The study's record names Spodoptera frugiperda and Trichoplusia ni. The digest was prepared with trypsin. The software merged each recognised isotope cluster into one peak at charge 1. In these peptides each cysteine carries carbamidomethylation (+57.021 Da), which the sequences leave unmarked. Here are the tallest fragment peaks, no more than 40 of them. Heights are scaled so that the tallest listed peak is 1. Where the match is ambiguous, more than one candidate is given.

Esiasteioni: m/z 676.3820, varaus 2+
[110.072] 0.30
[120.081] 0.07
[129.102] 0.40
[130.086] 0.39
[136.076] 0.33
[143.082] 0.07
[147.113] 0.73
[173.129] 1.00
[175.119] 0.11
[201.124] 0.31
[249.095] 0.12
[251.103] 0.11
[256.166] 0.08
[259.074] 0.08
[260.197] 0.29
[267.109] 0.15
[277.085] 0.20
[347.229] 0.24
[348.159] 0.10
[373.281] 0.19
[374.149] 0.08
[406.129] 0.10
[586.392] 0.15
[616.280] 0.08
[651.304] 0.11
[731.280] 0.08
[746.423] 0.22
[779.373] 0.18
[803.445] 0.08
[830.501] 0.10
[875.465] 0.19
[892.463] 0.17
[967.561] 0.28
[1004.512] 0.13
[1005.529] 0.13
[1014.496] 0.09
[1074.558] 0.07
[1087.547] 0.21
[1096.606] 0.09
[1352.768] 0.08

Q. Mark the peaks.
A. immonium H = 110.072, y1-H2O = 129.102, y1-NH3 = 130.086, b2 = 143.082, y1 = 147.113, IS-CO internal = 173.129, IS internal = 201.124, b3 = 256.166, y2 = 260.197, EH internal = 267.109, y3 = 347.229, b6 = 651.304, b7 = 779.373, y7 = 830.501, b8 = 892.463, y8 = 967.561, b9 = 1005.529, b10-H2O = 1074.558, y9 = 1096.606

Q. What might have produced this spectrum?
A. AAIEHEQLISLK, firm

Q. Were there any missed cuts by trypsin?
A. Zero missed sites.

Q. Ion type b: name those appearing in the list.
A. b2, b3, b6, b7, b8 and b9.

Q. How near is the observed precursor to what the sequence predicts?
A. The mass error is -0.9 ppm, as the calculated m/z is 676.3826.

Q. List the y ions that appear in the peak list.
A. y1, y2, y3, y7, y8 and y9.